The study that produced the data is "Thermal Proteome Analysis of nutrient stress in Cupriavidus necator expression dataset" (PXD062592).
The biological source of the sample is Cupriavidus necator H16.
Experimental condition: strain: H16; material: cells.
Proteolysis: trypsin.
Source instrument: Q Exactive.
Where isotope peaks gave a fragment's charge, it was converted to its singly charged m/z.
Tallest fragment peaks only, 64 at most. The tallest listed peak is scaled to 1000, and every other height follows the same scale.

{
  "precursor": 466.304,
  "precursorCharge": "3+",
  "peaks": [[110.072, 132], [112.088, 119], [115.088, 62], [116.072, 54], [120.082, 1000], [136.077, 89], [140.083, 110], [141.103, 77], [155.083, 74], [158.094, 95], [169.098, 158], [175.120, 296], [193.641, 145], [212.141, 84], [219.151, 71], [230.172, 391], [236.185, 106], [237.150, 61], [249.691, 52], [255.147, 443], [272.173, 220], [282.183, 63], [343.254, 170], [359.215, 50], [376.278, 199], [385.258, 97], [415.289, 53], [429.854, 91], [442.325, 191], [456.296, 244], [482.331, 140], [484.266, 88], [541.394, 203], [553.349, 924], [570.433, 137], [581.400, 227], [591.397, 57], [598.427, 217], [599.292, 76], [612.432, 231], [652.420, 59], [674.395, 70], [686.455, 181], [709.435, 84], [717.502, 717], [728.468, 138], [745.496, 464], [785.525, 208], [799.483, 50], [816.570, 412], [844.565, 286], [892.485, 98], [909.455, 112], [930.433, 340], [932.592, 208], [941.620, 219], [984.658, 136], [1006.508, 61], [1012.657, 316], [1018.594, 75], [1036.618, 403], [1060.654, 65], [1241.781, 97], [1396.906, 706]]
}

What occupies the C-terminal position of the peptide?
R, that is, arginine.

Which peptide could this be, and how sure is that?
[TMT6plex]-RIVFVPALPR (near certain, 99%)

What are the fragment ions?
F immonium	120.082
y5	553.349
a4	717.502
p	1396.906
b4	745.496
y2-17	255.147
a5	816.570
intact tag	230.172
b7	1012.657
y1	175.120
b5	844.565
y4	456.296
b3-17	581.400
y2	272.173
b6	941.620
b3	598.427
int PA	169.098
b1(2+)	193.641
b2-17	482.331
b4-17	728.468
a3	570.433
a7	984.658
R-17 immonium	112.088
y3	385.258
y1-17	158.094
int PA-28	141.103
int PAL	282.183
y6	652.420
y7	799.483